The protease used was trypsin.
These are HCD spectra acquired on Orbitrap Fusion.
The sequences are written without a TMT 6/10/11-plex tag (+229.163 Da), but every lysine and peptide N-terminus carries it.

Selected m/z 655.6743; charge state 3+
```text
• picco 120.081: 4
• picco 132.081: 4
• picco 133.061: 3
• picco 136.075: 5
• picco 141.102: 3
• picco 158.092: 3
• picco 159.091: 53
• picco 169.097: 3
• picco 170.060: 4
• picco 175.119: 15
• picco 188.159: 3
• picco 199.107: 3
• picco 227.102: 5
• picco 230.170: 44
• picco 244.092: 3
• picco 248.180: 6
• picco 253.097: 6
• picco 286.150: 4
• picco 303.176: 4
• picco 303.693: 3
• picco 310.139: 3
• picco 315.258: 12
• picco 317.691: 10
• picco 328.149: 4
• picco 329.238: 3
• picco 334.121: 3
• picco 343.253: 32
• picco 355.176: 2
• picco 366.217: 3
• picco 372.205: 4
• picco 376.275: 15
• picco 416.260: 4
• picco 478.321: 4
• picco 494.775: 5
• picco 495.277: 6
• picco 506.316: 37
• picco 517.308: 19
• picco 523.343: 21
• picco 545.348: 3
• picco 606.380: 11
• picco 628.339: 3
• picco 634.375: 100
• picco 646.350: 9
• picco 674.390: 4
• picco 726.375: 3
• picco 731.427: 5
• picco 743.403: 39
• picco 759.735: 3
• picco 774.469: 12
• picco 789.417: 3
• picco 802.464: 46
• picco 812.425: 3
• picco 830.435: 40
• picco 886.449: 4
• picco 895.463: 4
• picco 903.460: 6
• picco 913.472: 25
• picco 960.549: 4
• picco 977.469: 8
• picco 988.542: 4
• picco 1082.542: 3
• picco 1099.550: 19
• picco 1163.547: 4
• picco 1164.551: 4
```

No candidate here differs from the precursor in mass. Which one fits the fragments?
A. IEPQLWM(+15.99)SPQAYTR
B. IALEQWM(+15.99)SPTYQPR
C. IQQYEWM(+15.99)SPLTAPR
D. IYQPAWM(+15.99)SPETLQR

IYQPAWM(+15.99)SPETLQR, labeled D.

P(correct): 99%
Fragment assignments: y1 +R (175.119), y2 +Q (303.176), y3 +L (416.260), y4 +T (517.308), y5 +E (646.350), y6 +P (743.403), y6^2 (372.205), y7 +S (830.435), y8 +M(+15.99) (977.469), y9 +W (1163.547), b1 +I (343.253), b2 +Y (506.316), b3 +Q (634.375), b4 +P (731.427), b5 +A (802.464), b6 +W (988.542), y1-NH3 (158.092), y2-NH3 (286.150), y5-H2O (628.339), y6-NH3 (726.375), y7-H2O (812.425), y8-CH4SO (913.472), y9-CH4SO (1099.550), a1 (315.258), a2 (478.321), a3 (606.380), a5 (774.469), a6 (960.549), PA-CO internal (141.102), PA internal (169.097), PE-CO internal (199.107), PE internal (227.102), PET-H2O internal (310.139), PET internal (328.149), WM(+15.99) internal (334.121), PAW internal (355.176), Imm-Y (136.075), Imm-W (159.091), cleaved tag (230.170), y9 iso1 (1164.551)